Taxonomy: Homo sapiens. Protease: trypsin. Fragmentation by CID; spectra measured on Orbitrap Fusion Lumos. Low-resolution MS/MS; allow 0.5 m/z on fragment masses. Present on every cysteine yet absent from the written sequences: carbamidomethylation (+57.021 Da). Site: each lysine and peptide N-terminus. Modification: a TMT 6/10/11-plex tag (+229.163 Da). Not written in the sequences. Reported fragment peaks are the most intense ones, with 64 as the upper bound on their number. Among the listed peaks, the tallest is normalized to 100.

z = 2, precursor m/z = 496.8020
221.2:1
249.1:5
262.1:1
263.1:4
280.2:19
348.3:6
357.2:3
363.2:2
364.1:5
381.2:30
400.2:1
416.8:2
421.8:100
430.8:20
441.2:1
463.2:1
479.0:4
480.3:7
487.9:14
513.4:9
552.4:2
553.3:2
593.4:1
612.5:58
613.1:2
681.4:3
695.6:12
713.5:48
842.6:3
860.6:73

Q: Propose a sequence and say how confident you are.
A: VALVTFN
Conf.: almost certain, 99%

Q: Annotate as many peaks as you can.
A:
* 262.1 = y2-H2O
* 263.1 = y2-NH3
* 280.2 = y2
* 364.1 = y3-NH3
* 381.2 = y3
* 480.3 = y4
* 487.9 = parent-H2O++
* 513.4 = b3
* 612.5 = b4
* 695.6 = b5-H2O
* 713.5 = b5
* 842.6 = b6-H2O
* 860.6 = b6

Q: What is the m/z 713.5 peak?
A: The peak at m/z 713.5 is assigned to b5, which represents the first 5 residues (VALVT), charge 1+.